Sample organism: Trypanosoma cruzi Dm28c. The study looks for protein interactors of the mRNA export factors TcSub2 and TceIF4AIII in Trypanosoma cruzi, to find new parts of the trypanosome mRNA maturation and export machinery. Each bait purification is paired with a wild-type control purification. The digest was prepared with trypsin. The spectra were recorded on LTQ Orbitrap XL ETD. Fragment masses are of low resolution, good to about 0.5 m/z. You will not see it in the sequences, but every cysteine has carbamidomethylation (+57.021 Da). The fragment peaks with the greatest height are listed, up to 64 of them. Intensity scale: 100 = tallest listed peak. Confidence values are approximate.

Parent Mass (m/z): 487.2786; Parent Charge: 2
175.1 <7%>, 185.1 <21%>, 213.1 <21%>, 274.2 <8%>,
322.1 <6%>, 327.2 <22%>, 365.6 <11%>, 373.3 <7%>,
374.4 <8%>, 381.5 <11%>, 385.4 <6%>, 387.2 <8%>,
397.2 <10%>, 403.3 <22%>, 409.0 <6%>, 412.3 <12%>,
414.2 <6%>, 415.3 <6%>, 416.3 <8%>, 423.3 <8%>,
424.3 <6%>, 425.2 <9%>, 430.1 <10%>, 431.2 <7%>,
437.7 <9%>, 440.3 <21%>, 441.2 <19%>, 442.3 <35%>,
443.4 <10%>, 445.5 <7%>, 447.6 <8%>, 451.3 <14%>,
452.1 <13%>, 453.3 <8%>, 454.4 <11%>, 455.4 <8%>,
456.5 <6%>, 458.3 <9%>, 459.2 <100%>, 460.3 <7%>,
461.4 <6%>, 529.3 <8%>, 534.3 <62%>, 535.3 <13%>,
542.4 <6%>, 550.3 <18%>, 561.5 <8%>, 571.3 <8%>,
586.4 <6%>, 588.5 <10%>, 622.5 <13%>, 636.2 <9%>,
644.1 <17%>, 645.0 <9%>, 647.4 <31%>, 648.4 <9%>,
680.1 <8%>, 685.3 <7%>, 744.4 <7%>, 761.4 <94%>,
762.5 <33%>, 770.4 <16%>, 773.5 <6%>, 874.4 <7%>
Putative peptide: VLNLMEVR (0.99)
Mods: none; Error: +0.0 ppm; Bond coverage: 7 of 7; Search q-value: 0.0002; From protein: Dynamin-like protein (TCDM_12808, V5CK09); Protein positions: 154-161; Protein's organism: Trypanosoma cruzi; Measured neutral mass: 972.543 Da; Order taken from the database: none
Fragment matches: y1 (175.1); a2 (185.1); b2 (213.1); y2 (274.2); b3 (327.2); y6 2+ (381.5); y3 (403.3); a4 (412.3); b4-NH3 (423.3); y7 2+ (437.7); b4 (440.3); y4 (534.3); y4 M+1 (535.3); b5 (571.3); y5 (647.4); y5 M+1 (648.4); y6-NH3 (744.4); y6 (761.4); y6 M+1 (762.5); y7 (874.4)